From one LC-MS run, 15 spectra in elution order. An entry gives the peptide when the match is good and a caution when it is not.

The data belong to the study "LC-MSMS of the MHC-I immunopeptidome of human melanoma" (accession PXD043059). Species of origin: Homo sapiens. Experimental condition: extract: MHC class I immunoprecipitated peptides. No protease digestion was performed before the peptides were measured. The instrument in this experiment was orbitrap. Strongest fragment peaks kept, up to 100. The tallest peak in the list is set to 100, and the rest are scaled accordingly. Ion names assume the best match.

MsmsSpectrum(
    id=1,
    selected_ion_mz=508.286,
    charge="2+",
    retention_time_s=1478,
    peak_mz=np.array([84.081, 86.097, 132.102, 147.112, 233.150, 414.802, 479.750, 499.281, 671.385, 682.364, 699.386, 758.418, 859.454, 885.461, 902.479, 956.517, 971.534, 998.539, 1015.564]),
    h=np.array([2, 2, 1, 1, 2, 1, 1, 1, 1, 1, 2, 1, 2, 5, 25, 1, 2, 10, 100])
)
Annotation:
ion	m/z
y1 +L	132.102
y6	671.385
y7 +S	758.418
b6	699.386
b6-NH3	682.364
prec-H2O²⁺	499.281
prec	1015.564
imm L/I	86.097
Assignment: RTSPTRGQL, probability 90%

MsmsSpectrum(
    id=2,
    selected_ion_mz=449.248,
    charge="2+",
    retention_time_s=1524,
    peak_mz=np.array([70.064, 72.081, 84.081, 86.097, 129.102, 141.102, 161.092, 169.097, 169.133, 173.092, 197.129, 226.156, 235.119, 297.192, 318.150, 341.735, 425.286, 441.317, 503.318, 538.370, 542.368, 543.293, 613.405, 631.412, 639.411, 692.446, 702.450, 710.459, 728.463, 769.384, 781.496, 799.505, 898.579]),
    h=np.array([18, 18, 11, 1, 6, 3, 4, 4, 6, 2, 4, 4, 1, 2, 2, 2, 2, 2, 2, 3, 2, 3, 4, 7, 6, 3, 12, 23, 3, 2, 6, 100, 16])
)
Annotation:
ion	m/z
y3 +PAM	318.150
y5 +PK	543.293
y7 +PE	769.384
b2 +KP	226.156
imm P	70.064
imm K-NH3	84.081
Assignment: KPEPKPAM, probability 75%
Looks chimeric with: VPAKKITAA/2 at m/z 449.79, with y2 161.092, b2 197.129, y5 503.318, y6 631.412, y7 702.450, y8 799.505

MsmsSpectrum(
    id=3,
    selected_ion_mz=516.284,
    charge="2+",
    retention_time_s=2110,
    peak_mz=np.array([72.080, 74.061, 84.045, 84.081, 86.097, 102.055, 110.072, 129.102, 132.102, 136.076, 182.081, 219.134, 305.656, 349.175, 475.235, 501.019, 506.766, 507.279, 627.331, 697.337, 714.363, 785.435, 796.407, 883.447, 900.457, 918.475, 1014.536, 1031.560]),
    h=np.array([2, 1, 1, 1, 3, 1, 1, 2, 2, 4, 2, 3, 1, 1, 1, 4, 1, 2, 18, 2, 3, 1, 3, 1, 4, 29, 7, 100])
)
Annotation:
ion	m/z
y1 +L	132.102
y2 +S	219.134
b5	627.331
b6 +S	714.363
b8 +VS	900.457
b5-NH3²⁺	305.656
b6-NH3	697.337
b6-NH3²⁺	349.175
b7-NH3	796.407
prec-H2O²⁺	507.279
prec	1031.560
imm V	72.080
imm Q-NH3	84.045
imm L/I	86.097
Assignment: RARQDSVSL, probability 99%

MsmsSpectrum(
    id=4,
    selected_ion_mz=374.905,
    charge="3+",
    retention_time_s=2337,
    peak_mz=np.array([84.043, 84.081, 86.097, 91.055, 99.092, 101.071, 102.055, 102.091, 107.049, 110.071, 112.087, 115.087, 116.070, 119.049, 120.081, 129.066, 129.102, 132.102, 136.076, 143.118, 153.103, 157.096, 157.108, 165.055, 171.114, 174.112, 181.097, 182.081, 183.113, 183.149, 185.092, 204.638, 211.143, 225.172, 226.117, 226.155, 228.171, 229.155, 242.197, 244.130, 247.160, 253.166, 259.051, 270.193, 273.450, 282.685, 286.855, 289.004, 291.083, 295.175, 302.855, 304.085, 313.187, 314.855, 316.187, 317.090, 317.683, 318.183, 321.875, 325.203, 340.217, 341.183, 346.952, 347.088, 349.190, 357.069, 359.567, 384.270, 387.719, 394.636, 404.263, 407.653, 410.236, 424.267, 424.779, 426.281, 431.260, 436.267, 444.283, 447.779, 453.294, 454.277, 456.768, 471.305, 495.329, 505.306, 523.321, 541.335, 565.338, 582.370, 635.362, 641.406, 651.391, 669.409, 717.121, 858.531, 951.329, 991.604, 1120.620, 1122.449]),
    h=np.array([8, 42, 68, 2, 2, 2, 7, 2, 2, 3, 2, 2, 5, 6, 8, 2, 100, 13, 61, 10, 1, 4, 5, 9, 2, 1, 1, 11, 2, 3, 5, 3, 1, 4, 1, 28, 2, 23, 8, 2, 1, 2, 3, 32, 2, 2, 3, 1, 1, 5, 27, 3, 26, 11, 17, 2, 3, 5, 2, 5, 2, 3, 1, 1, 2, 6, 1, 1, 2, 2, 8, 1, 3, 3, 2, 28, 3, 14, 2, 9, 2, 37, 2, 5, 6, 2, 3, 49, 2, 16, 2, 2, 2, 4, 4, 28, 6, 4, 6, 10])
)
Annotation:
ion	m/z
y1 +L	132.102
y2 +P	229.155
y3 +S	316.187
y4 +K	444.283
y5 +P	541.335
b2 +RL	270.193
b4 +PS	454.277
b5 +K	582.370
b6²⁺ +P	340.217
b7²⁺ +K	404.263
b8²⁺ +S	447.779
b9 +P	991.604
y2-H2O	211.143
y5-H2O	523.321
b2-NH3	253.166
b4-H2O	436.267
b5-H2O²⁺	282.685
a2	242.197
a4	426.281
int(PSK-H2O)	295.175
int(PSK)	313.187
imm K-NH3	84.081
imm L/I	86.097
imm R-NH3	112.087
Assignment: RLPSKPKSPL, probability 99%

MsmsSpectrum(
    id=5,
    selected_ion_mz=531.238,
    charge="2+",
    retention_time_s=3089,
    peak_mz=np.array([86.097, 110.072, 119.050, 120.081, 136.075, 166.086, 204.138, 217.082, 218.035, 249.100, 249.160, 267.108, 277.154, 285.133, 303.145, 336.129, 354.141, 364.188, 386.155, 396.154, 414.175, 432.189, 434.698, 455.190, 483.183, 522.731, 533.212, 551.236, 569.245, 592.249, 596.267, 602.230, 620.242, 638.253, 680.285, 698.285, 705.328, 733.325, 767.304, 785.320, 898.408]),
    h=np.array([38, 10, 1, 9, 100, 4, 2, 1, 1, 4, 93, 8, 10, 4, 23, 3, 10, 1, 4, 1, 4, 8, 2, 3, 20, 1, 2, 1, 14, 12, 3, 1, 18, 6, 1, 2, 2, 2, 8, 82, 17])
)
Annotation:
ion	m/z
y1 +F	166.086
y2 +H	303.145
y3 +E	432.189
y4 +H	569.245
y5 +E	698.285
y6 +S	785.320
y7 +I	898.408
b2 +YI	277.154
b3 +S	364.188
y2-H2O	285.133
y3-H2O	414.175
y4-H2O	551.236
y6-H2O	767.304
a2	249.160
int(SE)	217.082
int(EH-H2O)	249.100
int(EH)	267.108
int(SEH-H2O)	336.129
int(SEH)	354.141
int(EHE)	396.154
int(SEHE)	483.183
int(EHEH)	533.212
imm L/I	86.097
imm H	110.072
imm F	120.081
imm Y	136.075
Assignment: YISEHEHF, probability 99%

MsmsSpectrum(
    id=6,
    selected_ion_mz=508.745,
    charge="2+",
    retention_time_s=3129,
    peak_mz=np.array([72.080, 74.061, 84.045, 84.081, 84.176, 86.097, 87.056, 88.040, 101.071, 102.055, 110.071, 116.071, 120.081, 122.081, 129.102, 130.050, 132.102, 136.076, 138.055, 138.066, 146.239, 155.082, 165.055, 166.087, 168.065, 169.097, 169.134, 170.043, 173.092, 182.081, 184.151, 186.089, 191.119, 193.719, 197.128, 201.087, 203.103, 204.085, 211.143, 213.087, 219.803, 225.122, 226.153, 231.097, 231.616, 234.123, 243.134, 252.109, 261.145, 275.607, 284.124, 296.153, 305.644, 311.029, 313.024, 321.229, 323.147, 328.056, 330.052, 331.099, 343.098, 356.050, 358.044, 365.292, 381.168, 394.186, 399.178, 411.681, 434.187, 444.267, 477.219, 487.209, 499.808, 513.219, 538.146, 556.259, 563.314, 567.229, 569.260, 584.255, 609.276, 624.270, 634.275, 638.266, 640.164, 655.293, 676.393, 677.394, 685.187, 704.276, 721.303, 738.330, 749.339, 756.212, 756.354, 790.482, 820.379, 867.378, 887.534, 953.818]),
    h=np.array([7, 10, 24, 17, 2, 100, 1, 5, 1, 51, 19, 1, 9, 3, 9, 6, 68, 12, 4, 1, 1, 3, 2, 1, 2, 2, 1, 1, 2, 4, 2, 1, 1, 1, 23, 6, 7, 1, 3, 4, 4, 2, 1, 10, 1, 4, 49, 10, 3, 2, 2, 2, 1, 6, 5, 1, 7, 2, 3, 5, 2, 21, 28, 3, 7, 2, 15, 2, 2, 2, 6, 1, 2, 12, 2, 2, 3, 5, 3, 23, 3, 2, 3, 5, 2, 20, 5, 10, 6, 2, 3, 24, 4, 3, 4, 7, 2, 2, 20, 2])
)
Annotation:
ion	m/z
y1 +L	132.102
y2 +E	261.145
b3 +NFH	399.178
b4 +N	513.219
b5 +A	584.255
b6 +A	655.293
y2-H2O	243.134
b3-H2O	381.168
b5-NH3	567.229
b5-NH3²⁺	284.124
b6-NH3	638.266
b7-H2O	738.330
b8-H2O	867.378
b8-H2O²⁺	434.187
a1	87.056
a2	234.123
a5	556.259
int(AT-H2O)	155.082
int(AT)	173.092
int(NA)	186.089
int(TE-CO)	203.103
int(TE-H2O)	213.087
int(TE)	231.097
int(HN)	252.109
int(HNA)	323.147
int(HNAA)	394.186
imm T	74.061
imm E-H2O	84.045
imm L/I	86.097
imm E	102.055
imm H	110.071
imm F	120.081
Assignment: NFHNAATEL, probability 99%

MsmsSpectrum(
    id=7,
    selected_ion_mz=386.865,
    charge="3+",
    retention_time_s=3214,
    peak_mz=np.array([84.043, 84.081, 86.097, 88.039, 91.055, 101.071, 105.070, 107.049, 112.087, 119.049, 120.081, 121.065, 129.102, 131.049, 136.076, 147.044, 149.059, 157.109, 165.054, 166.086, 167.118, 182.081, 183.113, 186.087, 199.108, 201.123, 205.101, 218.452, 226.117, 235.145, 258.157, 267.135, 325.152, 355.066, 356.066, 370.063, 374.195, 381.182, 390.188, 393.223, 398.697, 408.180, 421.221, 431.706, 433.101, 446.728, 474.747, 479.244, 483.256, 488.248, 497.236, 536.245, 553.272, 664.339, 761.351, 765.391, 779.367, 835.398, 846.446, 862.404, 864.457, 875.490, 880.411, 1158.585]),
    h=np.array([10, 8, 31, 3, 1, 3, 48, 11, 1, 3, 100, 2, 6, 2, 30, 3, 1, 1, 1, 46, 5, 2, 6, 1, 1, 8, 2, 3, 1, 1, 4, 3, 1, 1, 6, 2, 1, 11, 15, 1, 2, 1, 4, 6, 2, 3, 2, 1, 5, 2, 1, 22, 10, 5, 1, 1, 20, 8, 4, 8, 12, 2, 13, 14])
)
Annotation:
ion	m/z
y1 +F	166.086
y2 +T	267.135
b2 +RT	258.157
b3 +Y	421.221
b4 +D	536.245
b5 +K	664.339
b6 +D	779.367
b6²⁺	390.188
b7²⁺ +I	446.728
b6-H2O	761.351
b8-H2O²⁺	488.248
a3	393.223
prec-NH3³⁺	381.182
prec	1158.585
imm K-NH3	84.081
imm L/I	86.097
imm D	88.039
imm R-NH3	112.087
imm F	120.081
imm Y	136.076
Assignment: RTYDKDITF, probability 99%

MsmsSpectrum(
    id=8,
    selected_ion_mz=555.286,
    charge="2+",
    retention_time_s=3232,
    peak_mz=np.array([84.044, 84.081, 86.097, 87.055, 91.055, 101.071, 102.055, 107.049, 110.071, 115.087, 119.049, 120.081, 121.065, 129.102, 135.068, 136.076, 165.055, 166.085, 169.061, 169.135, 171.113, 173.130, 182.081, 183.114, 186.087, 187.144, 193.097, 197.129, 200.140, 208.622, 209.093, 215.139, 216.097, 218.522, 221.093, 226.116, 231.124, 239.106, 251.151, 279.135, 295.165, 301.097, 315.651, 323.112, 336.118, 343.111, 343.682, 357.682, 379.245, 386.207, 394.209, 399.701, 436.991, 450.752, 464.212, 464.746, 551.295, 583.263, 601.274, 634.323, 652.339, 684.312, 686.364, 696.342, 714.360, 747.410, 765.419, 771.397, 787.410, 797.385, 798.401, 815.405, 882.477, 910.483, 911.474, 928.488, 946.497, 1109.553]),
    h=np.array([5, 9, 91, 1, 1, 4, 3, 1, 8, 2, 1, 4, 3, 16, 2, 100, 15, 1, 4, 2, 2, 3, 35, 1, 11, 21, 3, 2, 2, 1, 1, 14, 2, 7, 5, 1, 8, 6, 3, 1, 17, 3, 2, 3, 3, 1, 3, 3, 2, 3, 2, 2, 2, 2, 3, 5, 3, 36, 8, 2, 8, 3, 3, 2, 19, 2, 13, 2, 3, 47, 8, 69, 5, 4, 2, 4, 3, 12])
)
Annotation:
ion	m/z
y1 +Y	182.081
y2 +L	295.165
y8	946.497
b2 +YG	221.093
b3 +D	336.118
b4 +K	464.212
b5 +H	601.274
b6 +I	714.360
b6²⁺	357.682
b7 +T	815.405
b8 +L	928.488
b8²⁺	464.746
b5-H2O	583.263
b6-H2O	696.342
b7-H2O	797.385
b8-H2O	910.483
b8-NH3	911.474
a2	193.097
a6	686.364
a7	787.410
int(IT-CO)	187.144
int(IT-H2O)	197.129
int(IT)	215.139
int(HI)	251.151
int(KHI)	379.245
imm K-NH3	84.081
imm L/I	86.097
imm H	110.071
imm Y	136.076
Assignment: YGDKHITLY, probability 99%

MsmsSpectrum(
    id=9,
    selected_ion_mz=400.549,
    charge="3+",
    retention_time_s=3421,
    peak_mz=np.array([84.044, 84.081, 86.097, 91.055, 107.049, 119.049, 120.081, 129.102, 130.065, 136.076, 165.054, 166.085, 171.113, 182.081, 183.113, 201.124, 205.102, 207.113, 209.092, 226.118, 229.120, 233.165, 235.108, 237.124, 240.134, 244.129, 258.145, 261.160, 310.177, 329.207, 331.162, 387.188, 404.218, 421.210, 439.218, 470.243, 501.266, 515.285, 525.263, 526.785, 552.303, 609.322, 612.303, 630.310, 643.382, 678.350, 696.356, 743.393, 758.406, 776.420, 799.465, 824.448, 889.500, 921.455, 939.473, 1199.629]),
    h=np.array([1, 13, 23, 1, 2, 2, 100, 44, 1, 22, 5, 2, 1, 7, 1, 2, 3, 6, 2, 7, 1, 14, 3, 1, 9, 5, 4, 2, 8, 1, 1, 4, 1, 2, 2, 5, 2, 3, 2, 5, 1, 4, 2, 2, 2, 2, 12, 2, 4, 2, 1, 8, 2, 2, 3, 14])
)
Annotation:
ion	m/z
y1 +Y	182.081
y2 +K	310.177
y3 +E	439.218
y4 +L	552.303
y5 +G	609.322
y6 +S	696.356
y7 +K	824.448
y8 +D	939.473
y8²⁺	470.243
y9²⁺ +L	526.785
b2 +FL	261.160
y3-H2O	421.210
y6-H2O	678.350
y7-NH3²⁺	404.218
b4-NH3²⁺	244.129
b9-NH3²⁺	501.266
a2	233.165
prec	1199.629
int(GL)	171.113
int(LD-CO)	201.124
int(LD)	229.120
int(EK-H2O)	240.134
int(EK)	258.145
int(DKS)	331.162
int(SGLE)	387.188
imm E-H2O	84.044
imm K-NH3	84.081
imm L/I	86.097
imm F	120.081
imm Y	136.076
Assignment: FLDKSGLEKY, probability 99%

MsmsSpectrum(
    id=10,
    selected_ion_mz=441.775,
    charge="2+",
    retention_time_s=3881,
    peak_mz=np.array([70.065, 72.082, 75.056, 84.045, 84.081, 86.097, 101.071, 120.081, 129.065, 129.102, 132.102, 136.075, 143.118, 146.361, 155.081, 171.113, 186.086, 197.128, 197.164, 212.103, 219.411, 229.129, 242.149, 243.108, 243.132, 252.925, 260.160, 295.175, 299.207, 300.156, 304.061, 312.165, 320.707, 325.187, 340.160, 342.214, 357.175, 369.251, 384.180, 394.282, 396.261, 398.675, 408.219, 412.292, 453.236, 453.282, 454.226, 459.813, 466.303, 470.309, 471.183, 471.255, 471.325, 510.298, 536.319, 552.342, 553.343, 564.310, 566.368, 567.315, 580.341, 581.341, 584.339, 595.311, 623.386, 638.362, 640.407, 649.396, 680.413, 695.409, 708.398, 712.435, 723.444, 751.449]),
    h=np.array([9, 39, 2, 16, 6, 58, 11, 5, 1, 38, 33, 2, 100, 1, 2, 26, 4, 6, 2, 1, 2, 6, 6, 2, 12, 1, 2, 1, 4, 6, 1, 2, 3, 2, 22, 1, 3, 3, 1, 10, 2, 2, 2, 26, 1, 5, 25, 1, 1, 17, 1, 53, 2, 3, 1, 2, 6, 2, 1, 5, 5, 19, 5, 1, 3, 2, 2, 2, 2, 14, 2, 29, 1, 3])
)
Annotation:
ion	m/z
y1 +L	132.102
y2 +Q	260.160
y5 +PGG	471.255
y6 +L	584.339
y7 +K	712.435
b2 +AV	171.113
b3 +K	299.207
b4 +L	412.292
b6 +PG	566.368
b7 +G	623.386
b8 +Q	751.449
y2-H2O	242.149
y2-NH3	243.132
y3-NH3	300.156
y4-NH3	357.175
y5-NH3	454.226
y6-NH3	567.315
y7-NH3	695.409
b4-H2O	394.282
a2	143.118
int(PG)	155.081
int(GQ)	186.086
int(PGG)	212.103
int(GGQ)	243.108
int(LPGG)	325.187
int(PGGQ)	340.160
int(KLPG)	396.261
imm P	70.065
imm V	72.082
imm Q-NH3	84.045
imm K-NH3	84.081
imm L/I	86.097
imm Q	101.071
Assignment: AVKLPGGQL, probability 99%

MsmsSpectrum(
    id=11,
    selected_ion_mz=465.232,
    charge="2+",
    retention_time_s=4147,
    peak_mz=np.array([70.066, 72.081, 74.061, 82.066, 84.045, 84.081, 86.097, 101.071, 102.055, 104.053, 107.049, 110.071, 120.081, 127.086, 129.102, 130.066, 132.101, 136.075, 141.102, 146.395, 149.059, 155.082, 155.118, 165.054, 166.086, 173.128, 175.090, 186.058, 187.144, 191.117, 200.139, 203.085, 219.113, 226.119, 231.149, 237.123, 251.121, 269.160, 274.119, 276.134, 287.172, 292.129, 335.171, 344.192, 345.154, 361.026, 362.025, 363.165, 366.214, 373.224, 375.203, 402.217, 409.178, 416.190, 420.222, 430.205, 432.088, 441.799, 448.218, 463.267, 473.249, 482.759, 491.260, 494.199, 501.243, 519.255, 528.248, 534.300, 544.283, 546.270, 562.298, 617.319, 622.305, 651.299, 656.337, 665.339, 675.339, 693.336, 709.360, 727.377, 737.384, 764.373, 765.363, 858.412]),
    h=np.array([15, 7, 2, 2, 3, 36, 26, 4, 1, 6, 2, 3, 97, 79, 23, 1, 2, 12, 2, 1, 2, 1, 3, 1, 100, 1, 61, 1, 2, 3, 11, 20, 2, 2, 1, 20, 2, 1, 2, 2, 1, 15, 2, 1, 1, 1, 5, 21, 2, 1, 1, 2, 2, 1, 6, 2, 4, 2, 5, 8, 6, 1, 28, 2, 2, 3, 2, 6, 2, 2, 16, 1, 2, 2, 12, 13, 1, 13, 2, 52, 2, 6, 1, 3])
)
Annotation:
ion	m/z
y1 +F	166.086
y2 +A	237.123
y5 +SGF	528.248
y6 +K	656.337
y7 +A	727.377
y8 +M	858.412
b2 +AM	203.085
b3 +A	274.119
b4 +K	402.217
b6 +SG	546.270
b7 +F	693.336
b8 +A	764.373
y2-H2O	219.113
y7-H2O	709.360
a2	175.090
a7	665.339
int(AK)	200.139
int(AKS-H2O)	269.160
int(GFA)	276.134
int(AKS)	287.172
int(SGF)	292.129
int(AKSG)	344.192
int(SGFA)	363.165
int(KSGF)	420.222
imm K-NH3	84.081
imm M	104.053
imm F	120.081
Assignment: AMAKSGFAF, probability 99%

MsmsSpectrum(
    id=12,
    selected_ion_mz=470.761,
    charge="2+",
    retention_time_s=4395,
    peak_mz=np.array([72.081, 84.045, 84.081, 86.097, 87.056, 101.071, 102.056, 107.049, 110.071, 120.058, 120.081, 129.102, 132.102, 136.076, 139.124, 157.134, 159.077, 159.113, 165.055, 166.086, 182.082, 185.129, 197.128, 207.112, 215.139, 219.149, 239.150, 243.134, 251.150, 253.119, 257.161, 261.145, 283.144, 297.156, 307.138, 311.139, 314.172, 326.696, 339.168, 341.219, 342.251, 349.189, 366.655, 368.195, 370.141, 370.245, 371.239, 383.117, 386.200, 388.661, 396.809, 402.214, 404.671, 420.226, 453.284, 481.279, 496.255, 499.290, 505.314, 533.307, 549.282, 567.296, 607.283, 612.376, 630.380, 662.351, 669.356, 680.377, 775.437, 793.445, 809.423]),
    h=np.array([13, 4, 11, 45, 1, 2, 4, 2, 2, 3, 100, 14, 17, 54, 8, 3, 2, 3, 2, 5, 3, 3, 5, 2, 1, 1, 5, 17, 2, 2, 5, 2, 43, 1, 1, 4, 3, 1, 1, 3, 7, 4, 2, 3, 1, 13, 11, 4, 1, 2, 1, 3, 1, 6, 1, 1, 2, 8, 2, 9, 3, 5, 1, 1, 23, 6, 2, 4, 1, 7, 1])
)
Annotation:
ion	m/z
y1 +L	132.102
y2 +E	261.145
y6	630.380
y7 +Y	793.445
b2 +FY	311.139
b4 +GK	496.255
b5 +A	567.296
b6 +I	680.377
b7 +E	809.423
y2-H2O	243.134
y6-H2O	612.376
y7-H2O	775.437
b5-H2O	549.282
a2	283.144
int(AI-CO)	157.134
int(AI)	185.129
int(GKA)	257.161
int(AIE)	314.172
int(YGK)	349.189
int(GKAI)	370.245
int(YGKA)	420.226
imm E-H2O	84.045
imm K-NH3	84.081
imm L/I	86.097
imm E	102.056
imm F	120.081
imm Y	136.076
Assignment: FYGKAIEL, probability 99%

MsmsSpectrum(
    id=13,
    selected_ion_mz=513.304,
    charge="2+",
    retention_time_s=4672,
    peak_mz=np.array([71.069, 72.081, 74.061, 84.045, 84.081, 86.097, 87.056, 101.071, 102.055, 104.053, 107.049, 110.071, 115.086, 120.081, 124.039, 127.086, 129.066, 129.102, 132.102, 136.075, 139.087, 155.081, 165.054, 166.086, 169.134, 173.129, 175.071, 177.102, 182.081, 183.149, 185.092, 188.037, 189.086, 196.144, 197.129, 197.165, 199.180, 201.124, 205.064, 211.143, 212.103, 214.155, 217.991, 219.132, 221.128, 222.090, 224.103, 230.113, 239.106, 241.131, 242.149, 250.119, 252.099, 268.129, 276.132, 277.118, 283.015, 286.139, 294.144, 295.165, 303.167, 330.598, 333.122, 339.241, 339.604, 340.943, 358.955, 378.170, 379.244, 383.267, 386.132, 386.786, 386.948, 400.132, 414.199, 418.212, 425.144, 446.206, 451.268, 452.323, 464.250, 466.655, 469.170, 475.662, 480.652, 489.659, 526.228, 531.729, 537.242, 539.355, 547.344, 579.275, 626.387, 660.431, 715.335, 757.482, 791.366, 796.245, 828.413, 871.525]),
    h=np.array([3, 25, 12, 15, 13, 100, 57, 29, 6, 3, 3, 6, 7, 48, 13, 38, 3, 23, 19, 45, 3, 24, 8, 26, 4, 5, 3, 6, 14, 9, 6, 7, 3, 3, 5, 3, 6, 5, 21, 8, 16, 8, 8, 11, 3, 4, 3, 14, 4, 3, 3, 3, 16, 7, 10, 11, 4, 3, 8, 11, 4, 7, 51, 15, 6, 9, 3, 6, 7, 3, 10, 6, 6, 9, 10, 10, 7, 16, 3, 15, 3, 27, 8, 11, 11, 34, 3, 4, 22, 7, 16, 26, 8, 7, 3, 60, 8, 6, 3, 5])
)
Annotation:
ion	m/z
y1 +L	132.102
y2 +S	219.132
y5 +KLS	547.344
y6 +L	660.431
y7 +P	757.482
y7²⁺	379.244
y8 +N	871.525
b2 +GP	155.081
y2-H2O	201.124
b3-NH3	252.099
a2	127.086
a3	241.131
int(PLK)	339.241
int(PLKL)	452.323
int(PLKLS)	539.355
int(PLKLSS)	626.387
imm K-NH3	84.081
imm L/I	86.097
imm N	87.056
Assignment: GPNPLKLSSL, probability 99%

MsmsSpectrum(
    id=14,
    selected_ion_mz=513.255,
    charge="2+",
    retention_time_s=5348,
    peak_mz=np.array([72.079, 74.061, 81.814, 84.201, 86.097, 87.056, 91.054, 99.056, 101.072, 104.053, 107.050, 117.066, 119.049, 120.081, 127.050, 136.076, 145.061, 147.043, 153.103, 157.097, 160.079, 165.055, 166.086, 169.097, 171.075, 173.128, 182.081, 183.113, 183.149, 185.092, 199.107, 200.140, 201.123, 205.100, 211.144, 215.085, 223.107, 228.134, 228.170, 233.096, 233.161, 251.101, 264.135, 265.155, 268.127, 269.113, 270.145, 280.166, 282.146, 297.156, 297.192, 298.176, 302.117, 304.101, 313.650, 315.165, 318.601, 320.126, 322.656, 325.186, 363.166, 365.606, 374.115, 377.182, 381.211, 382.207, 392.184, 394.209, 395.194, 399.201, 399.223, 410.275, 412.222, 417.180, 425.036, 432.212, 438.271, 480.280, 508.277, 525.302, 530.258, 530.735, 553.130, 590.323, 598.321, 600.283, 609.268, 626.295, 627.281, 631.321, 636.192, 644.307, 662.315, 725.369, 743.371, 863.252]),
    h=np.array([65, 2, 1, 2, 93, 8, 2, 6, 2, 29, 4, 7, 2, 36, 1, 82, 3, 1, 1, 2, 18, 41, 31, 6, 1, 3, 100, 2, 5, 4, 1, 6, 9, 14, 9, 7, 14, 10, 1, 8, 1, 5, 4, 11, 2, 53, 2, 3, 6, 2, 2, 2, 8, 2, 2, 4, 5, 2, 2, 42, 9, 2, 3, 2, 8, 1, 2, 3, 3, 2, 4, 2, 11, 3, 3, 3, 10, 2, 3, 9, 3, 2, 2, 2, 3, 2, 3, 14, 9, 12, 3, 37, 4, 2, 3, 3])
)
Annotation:
ion	m/z
y1 +Y	182.081
y2 +S	269.113
b2 +MT	233.096
b3 +S	320.126
b4 +P	417.180
b5 +L	530.258
b6 +N	644.307
y2-H2O	251.101
b2-H2O	215.085
b3-H2O	302.117
b6-H2O	626.295
b6-NH3	627.281
a2	205.100
int(SP-CO)	157.097
int(LS-CO)	173.128
int(LS-H2O)	183.113
int(PL-CO)	183.149
int(SP)	185.092
int(LN-CO)	200.140
int(LS)	201.123
int(PL)	211.144
int(LN)	228.134
int(SPL-H2O)	280.166
int(NLS-H2O)	297.156
int(SPL)	298.176
int(NLS)	315.165
int(PLN)	325.186
int(TSPL)	399.223
int(SPLN)	412.222
int(PLNL)	438.271
int(PLNLS)	525.302
imm T	74.061
imm L/I	86.097
imm N	87.056
imm M	104.053
imm Y	136.076
Assignment: MTSPLNLSY, probability 99%

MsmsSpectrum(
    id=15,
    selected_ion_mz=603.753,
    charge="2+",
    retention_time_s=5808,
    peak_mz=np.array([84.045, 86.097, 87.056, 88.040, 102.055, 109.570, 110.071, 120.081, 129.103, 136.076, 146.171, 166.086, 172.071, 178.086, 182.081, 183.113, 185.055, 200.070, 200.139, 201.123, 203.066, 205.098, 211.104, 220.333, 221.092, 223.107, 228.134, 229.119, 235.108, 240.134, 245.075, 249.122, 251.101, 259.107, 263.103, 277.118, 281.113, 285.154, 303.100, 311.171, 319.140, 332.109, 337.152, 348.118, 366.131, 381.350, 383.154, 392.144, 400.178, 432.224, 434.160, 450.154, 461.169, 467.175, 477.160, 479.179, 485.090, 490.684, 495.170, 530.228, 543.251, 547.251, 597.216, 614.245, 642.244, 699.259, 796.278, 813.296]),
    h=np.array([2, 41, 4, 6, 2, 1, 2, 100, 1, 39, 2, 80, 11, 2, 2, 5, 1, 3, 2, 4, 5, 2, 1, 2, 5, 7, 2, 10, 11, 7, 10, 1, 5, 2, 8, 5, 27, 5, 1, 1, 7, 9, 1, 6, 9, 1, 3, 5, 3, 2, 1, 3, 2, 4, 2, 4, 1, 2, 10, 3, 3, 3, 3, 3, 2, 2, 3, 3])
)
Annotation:
ion	m/z
y1 +F	166.086
y2 +D	281.113
b2 +YS	251.101
b3 +D	366.131
b4 +E	495.170
b5 +F	642.244
b6 +G	699.259
b7 +N	813.296
y2-H2O	263.103
y5-H2O	547.251
b3-H2O	348.118
b4-H2O	477.160
b7-NH3	796.278
a2	223.107
a4	467.175
a5	614.245
int(GN)	172.071
int(SD-H2O)	185.055
int(NL-CO)	200.139
int(LD-CO)	201.123
int(SD)	203.066
int(FG)	205.098
int(NL)	228.134
int(LD)	229.119
int(DE)	245.075
int(EF-CO)	249.122
int(EF-H2O)	259.107
int(EF)	277.118
int(GNL)	285.154
int(FGN)	319.140
int(SDE)	332.109
int(DEF)	392.144
int(FGNL)	432.224
int(SDEF)	479.179
imm E-H2O	84.045
imm L/I	86.097
imm N	87.056
imm D	88.040
imm E	102.055
imm F	120.081
imm Y	136.076
Assignment: YSDEFGNLDF, probability 99%